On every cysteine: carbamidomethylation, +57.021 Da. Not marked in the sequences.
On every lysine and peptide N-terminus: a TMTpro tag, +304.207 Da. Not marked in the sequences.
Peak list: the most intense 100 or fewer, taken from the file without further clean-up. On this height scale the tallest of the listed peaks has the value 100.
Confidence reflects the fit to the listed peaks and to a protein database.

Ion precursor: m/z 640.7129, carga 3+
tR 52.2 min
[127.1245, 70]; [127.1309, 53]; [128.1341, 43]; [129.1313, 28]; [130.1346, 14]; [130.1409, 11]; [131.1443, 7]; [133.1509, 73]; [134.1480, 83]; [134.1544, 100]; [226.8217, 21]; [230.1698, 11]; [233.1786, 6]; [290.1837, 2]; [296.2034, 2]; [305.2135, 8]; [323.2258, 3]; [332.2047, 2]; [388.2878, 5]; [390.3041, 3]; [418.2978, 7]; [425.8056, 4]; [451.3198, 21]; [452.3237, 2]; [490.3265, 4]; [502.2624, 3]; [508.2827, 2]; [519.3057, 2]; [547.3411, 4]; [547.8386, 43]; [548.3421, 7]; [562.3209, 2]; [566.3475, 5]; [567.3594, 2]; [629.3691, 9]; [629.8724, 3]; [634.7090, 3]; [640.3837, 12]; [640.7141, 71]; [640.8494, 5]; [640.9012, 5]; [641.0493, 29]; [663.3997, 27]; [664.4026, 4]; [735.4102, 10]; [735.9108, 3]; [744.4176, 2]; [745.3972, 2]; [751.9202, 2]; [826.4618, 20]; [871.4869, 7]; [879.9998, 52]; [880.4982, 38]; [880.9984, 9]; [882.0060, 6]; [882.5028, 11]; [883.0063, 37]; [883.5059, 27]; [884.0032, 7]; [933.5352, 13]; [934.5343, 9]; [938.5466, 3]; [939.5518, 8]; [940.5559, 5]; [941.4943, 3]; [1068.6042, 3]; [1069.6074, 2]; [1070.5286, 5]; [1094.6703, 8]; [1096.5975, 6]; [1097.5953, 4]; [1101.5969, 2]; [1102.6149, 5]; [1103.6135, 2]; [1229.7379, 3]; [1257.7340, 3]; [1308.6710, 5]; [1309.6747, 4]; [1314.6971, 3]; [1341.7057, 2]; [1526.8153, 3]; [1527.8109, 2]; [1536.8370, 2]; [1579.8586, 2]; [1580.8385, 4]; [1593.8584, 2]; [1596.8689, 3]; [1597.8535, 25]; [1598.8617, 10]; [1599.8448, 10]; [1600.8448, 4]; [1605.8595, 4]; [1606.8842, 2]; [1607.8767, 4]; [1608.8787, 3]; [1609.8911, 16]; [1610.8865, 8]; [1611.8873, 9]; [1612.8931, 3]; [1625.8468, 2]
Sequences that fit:
- LKEDYPDK 99%
Monoisotopic mass: 1919.1186 Da
Intensity explained: 62%
Bond coverage: 7 of 7
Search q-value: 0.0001
Measured neutral mass: 1919.117 Da
Ion assignments: 127.1245: tag reporter, 127.1309: tag reporter, 128.1341: tag reporter, 129.1313: tag reporter, 130.1346: tag reporter, 130.1409: tag reporter, 131.1443: tag reporter, 133.1509: tag reporter, 134.1480: tag reporter, 134.1544: tag reporter, 305.2135: intact tag, 332.2047: y3++, 390.3041: a1, 418.2978: b1, 425.8056: b2++, 451.3198: y1, 452.3237: y1 isotope, 490.3265: b3++, 547.8386: b4++, 548.3421: b4++ isotope, 566.3475: y2, 629.3691: b5++, 629.8724: b5++ isotope, 634.7090: parent-H2O+++, 640.7141: parent+++, 641.0493: parent+++ isotope, 663.3997: y3, 664.4026: y3 isotope, 735.4102: b7++, 735.9108: b7++ isotope, 751.9202: y7++, 826.4618: y4, 941.4943: y5, 1070.5286: y6, 1094.6703: b4, 1229.7379: a5, 1257.7340: b5

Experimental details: The proteins were cleaved with trypsin. Data were collected on Orbitrap Fusion Lumos.